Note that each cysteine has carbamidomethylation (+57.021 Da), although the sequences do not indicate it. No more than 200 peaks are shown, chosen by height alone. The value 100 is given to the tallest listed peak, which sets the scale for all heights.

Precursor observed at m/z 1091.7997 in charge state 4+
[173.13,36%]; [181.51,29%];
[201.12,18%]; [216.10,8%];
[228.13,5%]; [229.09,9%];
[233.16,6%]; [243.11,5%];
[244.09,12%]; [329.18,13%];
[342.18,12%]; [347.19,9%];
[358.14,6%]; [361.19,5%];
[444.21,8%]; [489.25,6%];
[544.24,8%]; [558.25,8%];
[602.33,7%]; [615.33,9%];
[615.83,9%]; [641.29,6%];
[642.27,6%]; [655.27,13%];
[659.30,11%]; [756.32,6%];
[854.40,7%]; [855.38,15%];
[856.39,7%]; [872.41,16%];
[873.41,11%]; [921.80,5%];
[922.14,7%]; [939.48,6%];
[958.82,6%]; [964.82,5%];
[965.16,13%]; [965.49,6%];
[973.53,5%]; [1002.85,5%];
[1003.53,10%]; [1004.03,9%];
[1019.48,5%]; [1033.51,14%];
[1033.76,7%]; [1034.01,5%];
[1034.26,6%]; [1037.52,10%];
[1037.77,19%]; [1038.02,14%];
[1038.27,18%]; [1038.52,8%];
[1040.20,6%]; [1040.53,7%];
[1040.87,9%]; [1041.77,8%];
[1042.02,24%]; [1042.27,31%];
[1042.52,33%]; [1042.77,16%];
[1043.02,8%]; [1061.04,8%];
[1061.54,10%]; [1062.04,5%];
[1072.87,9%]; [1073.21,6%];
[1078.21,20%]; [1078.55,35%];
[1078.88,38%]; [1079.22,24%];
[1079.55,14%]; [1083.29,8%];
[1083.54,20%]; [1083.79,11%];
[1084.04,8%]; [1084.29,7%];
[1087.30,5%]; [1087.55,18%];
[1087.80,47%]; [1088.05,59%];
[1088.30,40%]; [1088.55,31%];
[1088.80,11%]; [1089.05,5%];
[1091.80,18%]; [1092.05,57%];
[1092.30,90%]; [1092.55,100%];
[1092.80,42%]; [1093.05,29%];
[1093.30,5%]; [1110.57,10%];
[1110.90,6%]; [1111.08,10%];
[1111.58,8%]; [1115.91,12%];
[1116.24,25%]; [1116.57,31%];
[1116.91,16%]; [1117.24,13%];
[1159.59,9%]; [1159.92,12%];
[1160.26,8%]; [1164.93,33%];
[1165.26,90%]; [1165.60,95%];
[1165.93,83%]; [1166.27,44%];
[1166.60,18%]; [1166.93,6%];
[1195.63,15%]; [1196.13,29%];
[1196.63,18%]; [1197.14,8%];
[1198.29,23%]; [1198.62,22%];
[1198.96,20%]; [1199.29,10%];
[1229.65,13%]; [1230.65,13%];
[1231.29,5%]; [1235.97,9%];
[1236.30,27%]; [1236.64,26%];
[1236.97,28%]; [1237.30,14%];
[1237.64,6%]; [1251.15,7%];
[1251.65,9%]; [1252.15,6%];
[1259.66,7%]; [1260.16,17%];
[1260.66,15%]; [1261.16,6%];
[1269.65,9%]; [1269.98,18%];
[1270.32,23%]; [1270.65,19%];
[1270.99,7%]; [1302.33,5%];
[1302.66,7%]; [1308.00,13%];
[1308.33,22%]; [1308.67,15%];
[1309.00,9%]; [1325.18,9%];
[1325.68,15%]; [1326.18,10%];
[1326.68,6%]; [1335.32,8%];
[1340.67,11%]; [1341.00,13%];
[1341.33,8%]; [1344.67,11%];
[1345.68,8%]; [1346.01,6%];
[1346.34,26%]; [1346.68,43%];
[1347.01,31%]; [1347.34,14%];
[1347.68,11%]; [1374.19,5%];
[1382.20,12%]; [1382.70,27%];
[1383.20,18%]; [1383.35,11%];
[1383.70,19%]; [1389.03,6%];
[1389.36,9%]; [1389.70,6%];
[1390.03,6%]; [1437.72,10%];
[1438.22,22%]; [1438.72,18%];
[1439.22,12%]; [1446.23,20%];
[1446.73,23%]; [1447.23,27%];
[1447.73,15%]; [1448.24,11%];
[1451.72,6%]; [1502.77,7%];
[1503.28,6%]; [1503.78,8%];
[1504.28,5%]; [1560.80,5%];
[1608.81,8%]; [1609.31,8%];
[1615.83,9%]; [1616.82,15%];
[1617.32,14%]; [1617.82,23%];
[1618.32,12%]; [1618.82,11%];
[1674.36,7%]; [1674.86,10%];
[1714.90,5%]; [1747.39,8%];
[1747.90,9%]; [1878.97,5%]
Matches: {"SLQDNTNVFINNIQNMQGLVDKYVSAIDQQVERLEAEK": "99%"}
Theoretical neutral mass: 4363.1754 Da | Error: -1.3 ppm | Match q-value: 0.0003 | Organism: Chlamydomonas reinhardtii | Residues the ladder does not order: S1-L2, N7-V8, G18-L19, S25-I27, V31-E35, A36-K38
Annotation:
347.19 y3
973.53 y8
1229.65 y10
615.33 y10(2+)
1344.67 y11
1615.83 y14
1714.90 y15
939.48 y16(2+)
1003.53 y17(2+)
1061.04 y18(2+)
1110.57 y19(2+)
1195.63 y21(2+)
1259.66 y22(2+)
1325.18 y23(2+)
1382.20 y24(2+)
921.80 y24(3+)
1446.23 y25(2+)
1502.77 y26(2+)
1040.20 y27(3+)
1616.82 y28(2+)
1078.21 y28(3+)
1115.91 y29(3+)
1164.93 y30(3+)
1235.97 y32(3+)
1269.65 y33(3+)
1041.77 y36(4+)
201.12 b2
329.18 b3
444.21 b4
558.25 b5
659.30 b6
872.41 b8
1019.48 b9
1251.15 y22-NH3(2+)
1437.72 y25-NH3(2+)
641.29 b6-H2O
642.27 b6-NH3
756.32 b7-NH3
854.40 b8-H2O
855.38 b8-NH3
173.13 a2
1087.30 precursor-H2O(4+)
1087.55 precursor-NH3(4+)
1091.80 precursor(4+)
342.18 int. INN
358.14 int. QDN
361.19 int. NVF
489.25 int. FINN
615.83 y10(2+) 13C
856.39 b8-NH3 13C
873.41 b8 13C
922.14 y24(3+) 13C
1004.03 y17(2+) 13C
1040.53 y27(3+) 13C
1040.87 y27(3+) 13C2
1042.02 y36(4+) 13C
1042.27 y36(4+) 13C2
1042.52 y36(4+) 13C3
1061.54 y18(2+) 13C
1062.04 y18(2+) 13C2
1078.55 y28(3+) 13C
1078.88 y28(3+) 13C2
1079.22 y28(3+) 13C3
1087.80 precursor-NH3(4+) 13C
1088.05 precursor-NH3(4+) 13C2
1088.30 precursor-NH3(4+) 13C3
1092.05 precursor(4+) 13C
1092.30 precursor(4+) 13C2
1092.55 precursor(4+) 13C3
1111.08 y19(2+) 13C
1111.58 y19(2+) 13C2
1116.24 y29(3+) 13C
1116.57 y29(3+) 13C2
1116.91 y29(3+) 13C3
1165.26 y30(3+) 13C
1165.60 y30(3+) 13C2
1165.93 y30(3+) 13C3
1196.13 y21(2+) 13C
1196.63 y21(2+) 13C2
1197.14 y21(2+) 13C3
1230.65 y10 13C
1236.30 y32(3+) 13C
1236.64 y32(3+) 13C2
1236.97 y32(3+) 13C3
1251.65 y22-NH3(2+) 13C
1252.15 y22-NH3(2+) 13C2
1260.16 y22(2+) 13C
1260.66 y22(2+) 13C2
1261.16 y22(2+) 13C3
1269.98 y33(3+) 13C
1270.32 y33(3+) 13C2
1270.65 y33(3+) 13C3
1325.68 y23(2+) 13C
1326.18 y23(2+) 13C2
1326.68 y23(2+) 13C3
1345.68 y11 13C
1382.70 y24(2+) 13C
1383.20 y24(2+) 13C2
1383.70 y24(2+) 13C3
1438.22 y25-NH3(2+) 13C
1438.72 y25-NH3(2+) 13C2
1439.22 y25-NH3(2+) 13C3
1446.73 y25(2+) 13C
1447.23 y25(2+) 13C2
1447.73 y25(2+) 13C3
1503.28 y26(2+) 13C
1503.78 y26(2+) 13C2
1504.28 y26(2+) 13C3
1617.32 y28(2+) 13C
1617.82 y28(2+) 13C2
1618.32 y28(2+) 13C3

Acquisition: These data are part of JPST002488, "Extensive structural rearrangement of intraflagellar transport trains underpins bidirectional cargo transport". The sample under study is from Chlamydomonas reinhardtii. The sample: strain: CC-4422 (dhc1b-3, mt+); genotype: dhc1b-3 temperature-sensitive dynein-2 heavy chain mutant; material: cilia; treatment: 34 °C for 10 hours, in situ DSSO cross-linking; medium: Tris-acetate-phosphate (TAP); extract: DSSO cross-linked peptides, size exclusion chromatography fraction; fraction: SEC B2. Protease for the digest: trypsin. MS used: Orbitrap Eclipse.